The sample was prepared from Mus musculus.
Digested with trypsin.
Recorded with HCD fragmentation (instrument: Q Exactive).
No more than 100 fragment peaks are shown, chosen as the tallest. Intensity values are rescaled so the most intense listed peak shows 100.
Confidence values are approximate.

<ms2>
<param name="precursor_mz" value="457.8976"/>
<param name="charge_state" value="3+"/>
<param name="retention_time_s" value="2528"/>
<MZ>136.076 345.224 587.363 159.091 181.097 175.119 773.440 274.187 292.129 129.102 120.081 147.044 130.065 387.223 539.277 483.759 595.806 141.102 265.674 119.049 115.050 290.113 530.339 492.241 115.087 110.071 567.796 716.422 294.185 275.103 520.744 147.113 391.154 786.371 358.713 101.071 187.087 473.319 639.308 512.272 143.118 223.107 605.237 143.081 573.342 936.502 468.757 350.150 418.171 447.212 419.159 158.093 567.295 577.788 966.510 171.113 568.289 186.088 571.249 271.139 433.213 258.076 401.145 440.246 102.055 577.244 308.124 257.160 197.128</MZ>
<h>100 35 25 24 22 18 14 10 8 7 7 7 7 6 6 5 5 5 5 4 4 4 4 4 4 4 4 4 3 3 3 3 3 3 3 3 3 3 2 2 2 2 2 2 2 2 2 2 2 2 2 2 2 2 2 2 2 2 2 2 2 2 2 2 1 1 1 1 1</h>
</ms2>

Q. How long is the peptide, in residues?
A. Length: 10 residues.

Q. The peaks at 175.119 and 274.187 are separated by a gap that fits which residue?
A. The gap is 99.068, which matches valine (V), residue mass 99.068.

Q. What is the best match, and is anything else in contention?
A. {"YQGSYWK[GG]AVR": 0.99}

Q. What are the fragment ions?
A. 101.07: imm. Q, 136.08: imm. Y, 143.12: int AV-CO, 158.09: y1-NH3, 159.09: imm. W, 171.11: int AV, 175.12: y1, 186.09: int QG, 257.16: y2-NH3, 274.19: y2, 275.10: b2-NH3, 290.11: int GSY-H2O, 292.13: b2, 294.19: y4(2+), 308.12: int GSY, 345.22: y3, 350.15: int YW, 387.22: y5(2+), 418.17: b4-H2O, 419.16: b4-NH3, 468.76: y6(2+), 512.27: y7(2+), 587.36: y4, 595.81: y9-H2O(2+), 773.44: y5, 936.50: y6

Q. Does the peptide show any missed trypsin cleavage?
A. The peptide contains none.

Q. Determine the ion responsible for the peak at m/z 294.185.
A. m/z 294.185 represents y4(2+), namely the last 4 residues (KAVR), charge 2+.

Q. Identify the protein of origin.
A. Stimulator of interferon genes protein (Sting1, Q3TBT3), residues 77 to 86.